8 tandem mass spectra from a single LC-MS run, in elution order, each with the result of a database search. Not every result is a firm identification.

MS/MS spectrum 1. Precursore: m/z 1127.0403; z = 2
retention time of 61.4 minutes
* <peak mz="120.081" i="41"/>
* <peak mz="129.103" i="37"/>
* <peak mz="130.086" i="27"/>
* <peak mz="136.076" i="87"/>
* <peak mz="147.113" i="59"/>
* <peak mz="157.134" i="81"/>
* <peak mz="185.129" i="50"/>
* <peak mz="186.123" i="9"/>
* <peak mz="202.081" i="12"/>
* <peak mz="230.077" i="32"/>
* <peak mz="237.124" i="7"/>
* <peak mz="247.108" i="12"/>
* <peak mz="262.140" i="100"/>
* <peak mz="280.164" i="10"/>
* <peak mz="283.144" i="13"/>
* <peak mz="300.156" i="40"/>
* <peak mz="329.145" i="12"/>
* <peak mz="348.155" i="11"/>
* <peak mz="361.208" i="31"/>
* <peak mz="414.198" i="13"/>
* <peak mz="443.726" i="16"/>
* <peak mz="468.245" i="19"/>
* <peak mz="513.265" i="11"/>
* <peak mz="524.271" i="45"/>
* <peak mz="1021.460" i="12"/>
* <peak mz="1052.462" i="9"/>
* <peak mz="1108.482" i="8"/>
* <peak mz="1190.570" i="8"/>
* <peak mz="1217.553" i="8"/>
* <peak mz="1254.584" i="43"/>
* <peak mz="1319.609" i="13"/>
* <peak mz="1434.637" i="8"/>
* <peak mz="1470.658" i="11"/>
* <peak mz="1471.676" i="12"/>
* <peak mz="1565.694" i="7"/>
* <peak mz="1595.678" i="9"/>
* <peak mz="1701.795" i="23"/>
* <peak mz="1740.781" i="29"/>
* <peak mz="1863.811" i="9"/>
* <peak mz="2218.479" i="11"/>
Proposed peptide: AIDNVGNVSEPVTYTFYVDK with a sodium ion in place of a proton (+21.982 Da); the site is not settled, 90%
Peaks accounted for:
* <peak mz="120.081" i="41"/> (Imm-F)
* <peak mz="129.103" i="37"/> (y1-H2O)
* <peak mz="130.086" i="27"/> (y1-NH3)
* <peak mz="136.076" i="87"/> (Imm-Y)
* <peak mz="147.113" i="59"/> (y1)
* <peak mz="157.134" i="81"/> (a2)
* <peak mz="185.129" i="50"/> (b2)
* <peak mz="186.123" i="9"/> (unassigned)
* <peak mz="202.081" i="12"/> (internal DN-CO)
* <peak mz="230.077" i="32"/> (internal DN)
* <peak mz="237.124" i="7"/> (unassigned)
* <peak mz="247.108" i="12"/> (unassigned)
* <peak mz="262.140" i="100"/> (y2)
* <peak mz="280.164" i="10"/> (unassigned)
* <peak mz="283.144" i="13"/> (unassigned)
* <peak mz="300.156" i="40"/> (b3)
* <peak mz="329.145" i="12"/> (internal DNV)
* <peak mz="348.155" i="11"/> (internal E[Cation:Na]PV)
* <peak mz="361.208" i="31"/> (y3)
* <peak mz="414.198" i="13"/> (b4)
* <peak mz="443.726" i="16"/> (unassigned)
* <peak mz="468.245" i="19"/> (unassigned)
* <peak mz="513.265" i="11"/> (b5)
* <peak mz="524.271" i="45"/> (y4)
* <peak mz="1021.460" i="12"/> (b10)
* <peak mz="1052.462" i="9"/> (unassigned)
* <peak mz="1108.482" i="8"/> (unassigned)
* <peak mz="1190.570" i="8"/> (unassigned)
* <peak mz="1217.553" i="8"/> (unassigned)
* <peak mz="1254.584" i="43"/> (unassigned)
* <peak mz="1319.609" i="13"/> (unassigned)
* <peak mz="1434.637" i="8"/> (unassigned)
* <peak mz="1470.658" i="11"/> (y12)
* <peak mz="1471.676" i="12"/> (unassigned)
* <peak mz="1565.694" i="7"/> (b15-NH3)
* <peak mz="1595.678" i="9"/> (unassigned)
* <peak mz="1701.795" i="23"/> (unassigned)
* <peak mz="1740.781" i="29"/> (unassigned)
* <peak mz="1863.811" i="9"/> (unassigned)
* <peak mz="2218.479" i="11"/> (unassigned)

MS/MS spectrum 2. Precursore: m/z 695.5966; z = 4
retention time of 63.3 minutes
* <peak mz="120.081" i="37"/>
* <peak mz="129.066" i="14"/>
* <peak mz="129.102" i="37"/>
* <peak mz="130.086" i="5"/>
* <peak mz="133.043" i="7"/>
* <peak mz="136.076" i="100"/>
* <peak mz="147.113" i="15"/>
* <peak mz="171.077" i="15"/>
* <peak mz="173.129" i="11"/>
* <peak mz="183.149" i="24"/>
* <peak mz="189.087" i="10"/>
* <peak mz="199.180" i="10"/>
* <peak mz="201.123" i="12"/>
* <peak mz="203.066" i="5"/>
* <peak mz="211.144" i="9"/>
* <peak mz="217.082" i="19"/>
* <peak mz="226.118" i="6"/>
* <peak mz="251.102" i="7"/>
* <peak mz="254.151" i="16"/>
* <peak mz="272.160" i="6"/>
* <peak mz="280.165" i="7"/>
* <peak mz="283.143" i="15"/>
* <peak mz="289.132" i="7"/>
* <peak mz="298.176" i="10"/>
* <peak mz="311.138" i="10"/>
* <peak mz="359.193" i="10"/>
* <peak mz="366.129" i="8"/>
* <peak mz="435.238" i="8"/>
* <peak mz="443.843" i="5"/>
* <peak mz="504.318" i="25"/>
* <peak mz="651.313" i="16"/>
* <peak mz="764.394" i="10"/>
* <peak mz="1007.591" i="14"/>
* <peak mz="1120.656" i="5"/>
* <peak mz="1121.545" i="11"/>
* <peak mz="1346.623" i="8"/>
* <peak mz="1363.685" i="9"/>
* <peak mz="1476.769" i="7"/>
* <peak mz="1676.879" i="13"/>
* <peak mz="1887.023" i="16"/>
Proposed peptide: TDSDYFYPISIINKDEILSEC[Carbamidomethyl]KK with an M+1 precursor, 90%
Peaks accounted for:
* <peak mz="120.081" i="37"/> (Imm-F)
* <peak mz="129.066" i="14"/> (unassigned)
* <peak mz="129.102" i="37"/> (y1-H2O)
* <peak mz="130.086" i="5"/> (y1-NH3)
* <peak mz="133.043" i="7"/> (Imm-C(cam))
* <peak mz="136.076" i="100"/> (Imm-Y)
* <peak mz="147.113" i="15"/> (y1)
* <peak mz="171.077" i="15"/> (unassigned)
* <peak mz="173.129" i="11"/> (internal IS-CO)
* <peak mz="183.149" i="24"/> (internal PI-CO)
* <peak mz="189.087" i="10"/> (a2)
* <peak mz="199.180" i="10"/> (unassigned)
* <peak mz="201.123" i="12"/> (internal IS)
* <peak mz="203.066" i="5"/> (internal DS)
* <peak mz="211.144" i="9"/> (internal PI)
* <peak mz="217.082" i="19"/> (b2)
* <peak mz="226.118" i="6"/> (unassigned)
* <peak mz="251.102" i="7"/> (unassigned)
* <peak mz="254.151" i="16"/> (unassigned)
* <peak mz="272.160" i="6"/> (unassigned)
* <peak mz="280.165" i="7"/> (internal PIS-H2O)
* <peak mz="283.143" i="15"/> (internal YF-CO)
* <peak mz="289.132" i="7"/> (internal C[Carbamidomethyl]K)
* <peak mz="298.176" i="10"/> (internal PIS)
* <peak mz="311.138" i="10"/> (internal YF)
* <peak mz="359.193" i="10"/> (unassigned)
* <peak mz="366.129" i="8"/> (internal SDY)
* <peak mz="435.238" i="8"/> (y3)
* <peak mz="443.843" i="5"/> (unassigned)
* <peak mz="504.318" i="25"/> (unassigned)
* <peak mz="651.313" i="16"/> (y5)
* <peak mz="764.394" i="10"/> (y6)
* <peak mz="1007.591" i="14"/> (unassigned)
* <peak mz="1120.656" i="5"/> (unassigned)
* <peak mz="1121.545" i="11"/> (y9)
* <peak mz="1346.623" i="8"/> (unassigned)
* <peak mz="1363.685" i="9"/> (y11)
* <peak mz="1476.769" i="7"/> (y12)
* <peak mz="1676.879" i="13"/> (y14)
* <peak mz="1887.023" i="16"/> (y16)

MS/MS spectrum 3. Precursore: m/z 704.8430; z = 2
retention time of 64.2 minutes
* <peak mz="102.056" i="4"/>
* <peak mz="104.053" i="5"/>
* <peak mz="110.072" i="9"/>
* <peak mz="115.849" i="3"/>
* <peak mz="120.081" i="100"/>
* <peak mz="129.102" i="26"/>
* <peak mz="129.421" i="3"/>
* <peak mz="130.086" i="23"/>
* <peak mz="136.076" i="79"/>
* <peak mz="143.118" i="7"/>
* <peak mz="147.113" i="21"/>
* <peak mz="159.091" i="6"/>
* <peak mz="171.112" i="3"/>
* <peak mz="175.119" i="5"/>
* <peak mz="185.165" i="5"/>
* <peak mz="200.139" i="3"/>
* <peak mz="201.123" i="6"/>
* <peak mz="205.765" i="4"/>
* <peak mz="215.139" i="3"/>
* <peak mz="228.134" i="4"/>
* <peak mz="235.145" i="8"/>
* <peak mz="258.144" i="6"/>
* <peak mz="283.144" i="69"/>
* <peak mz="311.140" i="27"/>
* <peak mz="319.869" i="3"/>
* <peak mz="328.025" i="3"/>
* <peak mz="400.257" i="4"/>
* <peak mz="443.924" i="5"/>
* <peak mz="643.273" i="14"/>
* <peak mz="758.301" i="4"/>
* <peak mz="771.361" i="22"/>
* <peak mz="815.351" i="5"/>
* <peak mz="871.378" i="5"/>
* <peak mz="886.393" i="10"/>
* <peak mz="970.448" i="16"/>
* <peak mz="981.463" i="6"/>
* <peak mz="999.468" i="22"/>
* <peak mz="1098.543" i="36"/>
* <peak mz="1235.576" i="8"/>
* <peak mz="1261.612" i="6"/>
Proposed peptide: FYVIDAMSIAEK, carrying a sodium ion in place of a proton (+21.982 Da) at an undetermined site, 90%
Peaks accounted for:
* <peak mz="102.056" i="4"/> (unassigned)
* <peak mz="104.053" i="5"/> (Imm-M)
* <peak mz="110.072" i="9"/> (unassigned)
* <peak mz="115.849" i="3"/> (unassigned)
* <peak mz="120.081" i="100"/> (Imm-F)
* <peak mz="129.102" i="26"/> (y1-H2O)
* <peak mz="129.421" i="3"/> (unassigned)
* <peak mz="130.086" i="23"/> (y1-NH3)
* <peak mz="136.076" i="79"/> (Imm-Y)
* <peak mz="143.118" i="7"/> (unassigned)
* <peak mz="147.113" i="21"/> (y1)
* <peak mz="159.091" i="6"/> (unassigned)
* <peak mz="171.112" i="3"/> (unassigned)
* <peak mz="175.119" i="5"/> (unassigned)
* <peak mz="185.165" i="5"/> (unassigned)
* <peak mz="200.139" i="3"/> (unassigned)
* <peak mz="201.123" i="6"/> (internal SI)
* <peak mz="205.765" i="4"/> (unassigned)
* <peak mz="215.139" i="3"/> (unassigned)
* <peak mz="228.134" i="4"/> (unassigned)
* <peak mz="235.145" i="8"/> (unassigned)
* <peak mz="258.144" i="6"/> (unassigned)
* <peak mz="283.144" i="69"/> (a2)
* <peak mz="311.140" i="27"/> (b2)
* <peak mz="319.869" i="3"/> (unassigned)
* <peak mz="328.025" i="3"/> (unassigned)
* <peak mz="400.257" i="4"/> (unassigned)
* <peak mz="443.924" i="5"/> (unassigned)
* <peak mz="643.273" i="14"/> (unassigned)
* <peak mz="758.301" i="4"/> (unassigned)
* <peak mz="771.361" i="22"/> (y7)
* <peak mz="815.351" i="5"/> (unassigned)
* <peak mz="871.378" i="5"/> (unassigned)
* <peak mz="886.393" i="10"/> (y8)
* <peak mz="970.448" i="16"/> (unassigned)
* <peak mz="981.463" i="6"/> (y9-H2O)
* <peak mz="999.468" i="22"/> (y9)
* <peak mz="1098.543" i="36"/> (y10)
* <peak mz="1235.576" i="8"/> (unassigned)
* <peak mz="1261.612" i="6"/> (y11)

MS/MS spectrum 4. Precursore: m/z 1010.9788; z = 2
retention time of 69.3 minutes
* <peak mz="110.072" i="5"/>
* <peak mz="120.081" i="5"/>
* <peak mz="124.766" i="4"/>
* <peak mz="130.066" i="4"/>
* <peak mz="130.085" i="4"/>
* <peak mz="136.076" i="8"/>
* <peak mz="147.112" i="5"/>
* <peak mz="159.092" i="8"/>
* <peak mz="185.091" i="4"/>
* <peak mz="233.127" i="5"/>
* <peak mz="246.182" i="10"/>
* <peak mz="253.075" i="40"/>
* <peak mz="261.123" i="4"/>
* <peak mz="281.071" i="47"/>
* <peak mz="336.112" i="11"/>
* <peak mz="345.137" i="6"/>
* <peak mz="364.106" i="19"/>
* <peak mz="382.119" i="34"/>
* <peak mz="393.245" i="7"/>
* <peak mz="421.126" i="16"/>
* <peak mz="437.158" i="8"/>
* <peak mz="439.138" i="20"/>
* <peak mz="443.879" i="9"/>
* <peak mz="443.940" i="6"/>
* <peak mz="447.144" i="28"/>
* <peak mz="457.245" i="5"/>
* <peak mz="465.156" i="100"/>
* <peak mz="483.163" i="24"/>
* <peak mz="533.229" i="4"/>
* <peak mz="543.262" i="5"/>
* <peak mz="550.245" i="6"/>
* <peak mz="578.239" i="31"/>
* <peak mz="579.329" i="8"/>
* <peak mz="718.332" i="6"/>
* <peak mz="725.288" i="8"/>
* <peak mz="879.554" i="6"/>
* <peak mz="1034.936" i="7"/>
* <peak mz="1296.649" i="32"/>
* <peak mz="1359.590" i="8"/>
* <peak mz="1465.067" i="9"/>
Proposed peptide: C[Pyro-carbamidomethyl]HTTIEPYLSEQWFVK, 75%
Peaks accounted for:
* <peak mz="110.072" i="5"/> (Imm-H)
* <peak mz="120.081" i="5"/> (Imm-F)
* <peak mz="124.766" i="4"/> (unassigned)
* <peak mz="130.066" i="4"/> (unassigned)
* <peak mz="130.085" i="4"/> (y1-NH3)
* <peak mz="136.076" i="8"/> (Imm-Y)
* <peak mz="147.112" i="5"/> (y1)
* <peak mz="159.092" i="8"/> (Imm-W)
* <peak mz="185.091" i="4"/> (unassigned)
* <peak mz="233.127" i="5"/> (internal PY-CO)
* <peak mz="246.182" i="10"/> (y2)
* <peak mz="253.075" i="40"/> (a2)
* <peak mz="261.123" i="4"/> (internal PY)
* <peak mz="281.071" i="47"/> (b2)
* <peak mz="336.112" i="11"/> (unassigned)
* <peak mz="345.137" i="6"/> (internal SEQ)
* <peak mz="364.106" i="19"/> (b3-H2O)
* <peak mz="382.119" i="34"/> (b3)
* <peak mz="393.245" i="7"/> (y3)
* <peak mz="421.126" i="16"/> (unassigned)
* <peak mz="437.158" i="8"/> (unassigned)
* <peak mz="439.138" i="20"/> (unassigned)
* <peak mz="443.879" i="9"/> (unassigned)
* <peak mz="443.940" i="6"/> (unassigned)
* <peak mz="447.144" i="28"/> (unassigned)
* <peak mz="457.245" i="5"/> (unassigned)
* <peak mz="465.156" i="100"/> (b4-H2O)
* <peak mz="483.163" i="24"/> (b4)
* <peak mz="533.229" i="4"/> (unassigned)
* <peak mz="543.262" i="5"/> (unassigned)
* <peak mz="550.245" i="6"/> (unassigned)
* <peak mz="578.239" i="31"/> (b5-H2O)
* <peak mz="579.329" i="8"/> (y4)
* <peak mz="718.332" i="6"/> (internal PYLSEQ)
* <peak mz="725.288" i="8"/> (b6)
* <peak mz="879.554" i="6"/> (unassigned)
* <peak mz="1034.936" i="7"/> (unassigned)
* <peak mz="1296.649" i="32"/> (y10)
* <peak mz="1359.590" i="8"/> (unassigned)
* <peak mz="1465.067" i="9"/> (unassigned)

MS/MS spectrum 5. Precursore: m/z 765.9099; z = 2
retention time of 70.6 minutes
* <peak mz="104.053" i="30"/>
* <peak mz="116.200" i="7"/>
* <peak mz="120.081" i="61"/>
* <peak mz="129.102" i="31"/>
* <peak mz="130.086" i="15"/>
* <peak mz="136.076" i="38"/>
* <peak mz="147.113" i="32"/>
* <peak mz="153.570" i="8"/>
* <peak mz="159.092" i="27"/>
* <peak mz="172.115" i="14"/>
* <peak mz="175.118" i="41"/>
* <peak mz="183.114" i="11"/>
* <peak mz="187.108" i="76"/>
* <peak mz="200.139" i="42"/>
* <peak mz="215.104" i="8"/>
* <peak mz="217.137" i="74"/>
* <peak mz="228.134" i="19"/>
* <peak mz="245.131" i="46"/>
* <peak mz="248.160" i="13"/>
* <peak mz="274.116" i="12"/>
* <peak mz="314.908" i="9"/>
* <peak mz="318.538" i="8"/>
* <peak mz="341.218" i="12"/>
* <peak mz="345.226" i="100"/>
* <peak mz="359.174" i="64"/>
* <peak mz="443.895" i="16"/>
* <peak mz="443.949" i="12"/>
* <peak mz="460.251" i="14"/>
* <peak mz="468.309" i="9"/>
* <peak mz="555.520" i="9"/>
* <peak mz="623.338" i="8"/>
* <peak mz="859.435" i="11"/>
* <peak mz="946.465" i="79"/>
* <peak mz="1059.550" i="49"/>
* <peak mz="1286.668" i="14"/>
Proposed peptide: MLNIISWNVN[Deamidated]GIR, 99%
Peaks accounted for:
* <peak mz="104.053" i="30"/> (Imm-M)
* <peak mz="116.200" i="7"/> (unassigned)
* <peak mz="120.081" i="61"/> (unassigned)
* <peak mz="129.102" i="31"/> (unassigned)
* <peak mz="130.086" i="15"/> (unassigned)
* <peak mz="136.076" i="38"/> (unassigned)
* <peak mz="147.113" i="32"/> (unassigned)
* <peak mz="153.570" i="8"/> (unassigned)
* <peak mz="159.092" i="27"/> (Imm-W)
* <peak mz="172.115" i="14"/> (unassigned)
* <peak mz="175.118" i="41"/> (y1)
* <peak mz="183.114" i="11"/> (unassigned)
* <peak mz="187.108" i="76"/> (internal VN[Deamidated]-CO)
* <peak mz="200.139" i="42"/> (internal LN-CO)
* <peak mz="215.104" i="8"/> (internal VN[Deamidated])
* <peak mz="217.137" i="74"/> (a2)
* <peak mz="228.134" i="19"/> (internal LN)
* <peak mz="245.131" i="46"/> (b2)
* <peak mz="248.160" i="13"/> (unassigned)
* <peak mz="274.116" i="12"/> (internal SW)
* <peak mz="314.908" i="9"/> (unassigned)
* <peak mz="318.538" i="8"/> (unassigned)
* <peak mz="341.218" i="12"/> (internal LNI)
* <peak mz="345.226" i="100"/> (y3)
* <peak mz="359.174" i="64"/> (b3)
* <peak mz="443.895" i="16"/> (unassigned)
* <peak mz="443.949" i="12"/> (unassigned)
* <peak mz="460.251" i="14"/> (y4)
* <peak mz="468.309" i="9"/> (unassigned)
* <peak mz="555.520" i="9"/> (unassigned)
* <peak mz="623.338" i="8"/> (unassigned)
* <peak mz="859.435" i="11"/> (y7)
* <peak mz="946.465" i="79"/> (y8)
* <peak mz="1059.550" i="49"/> (y9)
* <peak mz="1286.668" i="14"/> (y11)

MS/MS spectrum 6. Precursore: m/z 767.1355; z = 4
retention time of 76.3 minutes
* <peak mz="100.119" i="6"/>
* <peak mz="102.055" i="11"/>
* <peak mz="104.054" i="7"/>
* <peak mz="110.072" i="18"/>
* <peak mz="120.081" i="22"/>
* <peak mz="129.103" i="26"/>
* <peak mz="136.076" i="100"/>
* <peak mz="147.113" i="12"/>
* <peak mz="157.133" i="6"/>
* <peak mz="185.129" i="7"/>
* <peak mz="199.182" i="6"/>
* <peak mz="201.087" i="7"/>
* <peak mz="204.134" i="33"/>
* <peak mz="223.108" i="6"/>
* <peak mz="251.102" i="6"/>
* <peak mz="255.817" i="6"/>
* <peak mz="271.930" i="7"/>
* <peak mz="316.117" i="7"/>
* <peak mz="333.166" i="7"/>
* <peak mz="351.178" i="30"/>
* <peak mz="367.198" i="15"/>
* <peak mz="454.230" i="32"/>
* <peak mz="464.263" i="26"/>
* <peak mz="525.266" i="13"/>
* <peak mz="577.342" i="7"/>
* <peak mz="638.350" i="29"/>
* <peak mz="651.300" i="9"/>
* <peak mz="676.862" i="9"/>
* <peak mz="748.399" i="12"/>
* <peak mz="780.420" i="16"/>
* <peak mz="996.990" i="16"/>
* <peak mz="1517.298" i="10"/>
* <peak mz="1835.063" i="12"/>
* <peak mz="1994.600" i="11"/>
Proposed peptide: NVHILNGLAEDLVKEC[Carbamidomethyl]ADYEAAIASYGK with an M+2 precursor, 75%; NVHILN[Deamidated]GLAEDLVKEC[Carbamidomethyl]ADYEAAIASYGK with an M+1 precursor, 15%
A deamidated peptide is hard to tell from a heavier isotope of the unmodified one.
Peaks accounted for (top candidate):
* <peak mz="100.119" i="6"/> (unassigned)
* <peak mz="102.055" i="11"/> (Imm-E)
* <peak mz="104.054" i="7"/> (unassigned)
* <peak mz="110.072" i="18"/> (Imm-H)
* <peak mz="120.081" i="22"/> (unassigned)
* <peak mz="129.103" i="26"/> (y1-H2O)
* <peak mz="136.076" i="100"/> (Imm-Y)
* <peak mz="147.113" i="12"/> (y1)
* <peak mz="157.133" i="6"/> (internal LA-CO)
* <peak mz="185.129" i="7"/> (internal LA)
* <peak mz="199.182" i="6"/> (unassigned)
* <peak mz="201.087" i="7"/> (internal AE)
* <peak mz="204.134" i="33"/> (y2)
* <peak mz="223.108" i="6"/> (internal SY-CO)
* <peak mz="251.102" i="6"/> (internal SY)
* <peak mz="255.817" i="6"/> (unassigned)
* <peak mz="271.930" i="7"/> (unassigned)
* <peak mz="316.117" i="7"/> (unassigned)
* <peak mz="333.166" i="7"/> (b3-H2O)
* <peak mz="351.178" i="30"/> (b3)
* <peak mz="367.198" i="15"/> (y3)
* <peak mz="454.230" i="32"/> (y4)
* <peak mz="464.263" i="26"/> (b4)
* <peak mz="525.266" i="13"/> (y5)
* <peak mz="577.342" i="7"/> (b5)
* <peak mz="638.350" i="29"/> (y6)
* <peak mz="651.300" i="9"/> (unassigned)
* <peak mz="676.862" i="9"/> (unassigned)
* <peak mz="748.399" i="12"/> (b7)
* <peak mz="780.420" i="16"/> (y8)
* <peak mz="996.990" i="16"/> (unassigned)
* <peak mz="1517.298" i="10"/> (unassigned)
* <peak mz="1835.063" i="12"/> (unassigned)
* <peak mz="1994.600" i="11"/> (unassigned)

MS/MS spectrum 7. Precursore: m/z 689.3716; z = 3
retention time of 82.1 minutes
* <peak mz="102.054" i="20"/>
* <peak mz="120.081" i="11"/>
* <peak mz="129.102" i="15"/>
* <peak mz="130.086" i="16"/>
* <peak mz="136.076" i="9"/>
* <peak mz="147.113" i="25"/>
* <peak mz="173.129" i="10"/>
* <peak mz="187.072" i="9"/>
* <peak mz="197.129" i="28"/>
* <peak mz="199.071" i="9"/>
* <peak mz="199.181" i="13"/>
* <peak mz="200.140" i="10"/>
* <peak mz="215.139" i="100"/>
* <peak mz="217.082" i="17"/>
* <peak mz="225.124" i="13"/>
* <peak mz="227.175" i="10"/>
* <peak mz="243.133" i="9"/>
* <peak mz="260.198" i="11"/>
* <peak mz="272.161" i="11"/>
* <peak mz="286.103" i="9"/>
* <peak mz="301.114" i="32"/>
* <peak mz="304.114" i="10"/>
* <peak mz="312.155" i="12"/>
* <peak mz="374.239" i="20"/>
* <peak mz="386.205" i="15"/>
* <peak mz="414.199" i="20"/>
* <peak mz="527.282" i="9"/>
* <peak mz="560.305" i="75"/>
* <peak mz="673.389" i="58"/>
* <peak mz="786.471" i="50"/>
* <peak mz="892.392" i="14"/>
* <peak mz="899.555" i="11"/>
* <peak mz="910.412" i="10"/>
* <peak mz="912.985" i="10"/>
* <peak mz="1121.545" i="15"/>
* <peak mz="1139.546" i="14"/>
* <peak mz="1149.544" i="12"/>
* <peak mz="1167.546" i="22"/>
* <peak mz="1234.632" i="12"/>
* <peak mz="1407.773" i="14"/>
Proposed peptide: ELSESLGTAVSAILLGENIK + a sodium ion in place of a proton (+21.982 Da) (site open), 40%
Peaks accounted for:
* <peak mz="102.054" i="20"/> (a1)
* <peak mz="120.081" i="11"/> (unassigned)
* <peak mz="129.102" i="15"/> (y1-H2O)
* <peak mz="130.086" i="16"/> (y1-NH3)
* <peak mz="136.076" i="9"/> (unassigned)
* <peak mz="147.113" i="25"/> (y1)
* <peak mz="173.129" i="10"/> (unassigned)
* <peak mz="187.072" i="9"/> (internal GE)
* <peak mz="197.129" i="28"/> (unassigned)
* <peak mz="199.071" i="9"/> (unassigned)
* <peak mz="199.181" i="13"/> (internal IL-CO)
* <peak mz="200.140" i="10"/> (unassigned)
* <peak mz="215.139" i="100"/> (a2)
* <peak mz="217.082" i="17"/> (unassigned)
* <peak mz="225.124" i="13"/> (b2-H2O)
* <peak mz="227.175" i="10"/> (internal IL)
* <peak mz="243.133" i="9"/> (b2)
* <peak mz="260.198" i="11"/> (y2)
* <peak mz="272.161" i="11"/> (internal LGT)
* <peak mz="286.103" i="9"/> (unassigned)
* <peak mz="301.114" i="32"/> (internal GEN)
* <peak mz="304.114" i="10"/> (unassigned)
* <peak mz="312.155" i="12"/> (b3-H2O)
* <peak mz="374.239" i="20"/> (y3)
* <peak mz="386.205" i="15"/> (unassigned)
* <peak mz="414.199" i="20"/> (internal LGEN)
* <peak mz="527.282" i="9"/> (unassigned)
* <peak mz="560.305" i="75"/> (y5)
* <peak mz="673.389" i="58"/> (y6)
* <peak mz="786.471" i="50"/> (y7)
* <peak mz="892.392" i="14"/> (unassigned)
* <peak mz="899.555" i="11"/> (y8)
* <peak mz="910.412" i="10"/> (b9)
* <peak mz="912.985" i="10"/> (unassigned)
* <peak mz="1121.545" i="15"/> (unassigned)
* <peak mz="1139.546" i="14"/> (unassigned)
* <peak mz="1149.544" i="12"/> (b12-H2O)
* <peak mz="1167.546" i="22"/> (b12)
* <peak mz="1234.632" i="12"/> (unassigned)
* <peak mz="1407.773" i="14"/> (unassigned)

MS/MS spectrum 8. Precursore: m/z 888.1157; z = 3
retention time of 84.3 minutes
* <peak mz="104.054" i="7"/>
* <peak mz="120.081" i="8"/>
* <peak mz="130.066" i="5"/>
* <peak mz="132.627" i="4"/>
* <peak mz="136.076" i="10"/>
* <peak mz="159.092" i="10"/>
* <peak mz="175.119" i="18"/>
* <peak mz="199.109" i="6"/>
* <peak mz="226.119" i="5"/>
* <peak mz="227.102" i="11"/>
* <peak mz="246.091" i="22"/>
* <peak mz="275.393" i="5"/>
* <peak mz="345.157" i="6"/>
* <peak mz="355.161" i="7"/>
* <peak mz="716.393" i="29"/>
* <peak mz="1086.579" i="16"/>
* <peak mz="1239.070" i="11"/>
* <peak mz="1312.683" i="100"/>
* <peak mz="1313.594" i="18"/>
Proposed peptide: MNVYLDWAATAIPEQEIIEEAVR with an M+1 precursor, 90%
Peaks accounted for:
* <peak mz="104.054" i="7"/> (Imm-M)
* <peak mz="120.081" i="8"/> (unassigned)
* <peak mz="130.066" i="5"/> (unassigned)
* <peak mz="132.627" i="4"/> (unassigned)
* <peak mz="136.076" i="10"/> (Imm-Y)
* <peak mz="159.092" i="10"/> (Imm-W)
* <peak mz="175.119" i="18"/> (y1)
* <peak mz="199.109" i="6"/> (internal PE-CO)
* <peak mz="226.119" i="5"/> (unassigned)
* <peak mz="227.102" i="11"/> (internal PE)
* <peak mz="246.091" i="22"/> (b2)
* <peak mz="275.393" i="5"/> (unassigned)
* <peak mz="345.157" i="6"/> (b3)
* <peak mz="355.161" i="7"/> (internal PEQ)
* <peak mz="716.393" i="29"/> (y6)
* <peak mz="1086.579" i="16"/> (y9)
* <peak mz="1239.070" i="11"/> (unassigned)
* <peak mz="1312.683" i="100"/> (y11)
* <peak mz="1313.594" i="18"/> (unassigned)

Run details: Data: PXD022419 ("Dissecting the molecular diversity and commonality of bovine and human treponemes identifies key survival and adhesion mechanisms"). Sample conditions: material: cell pellet. Digestion was done with trypsin. Instrument used: Q Exactive.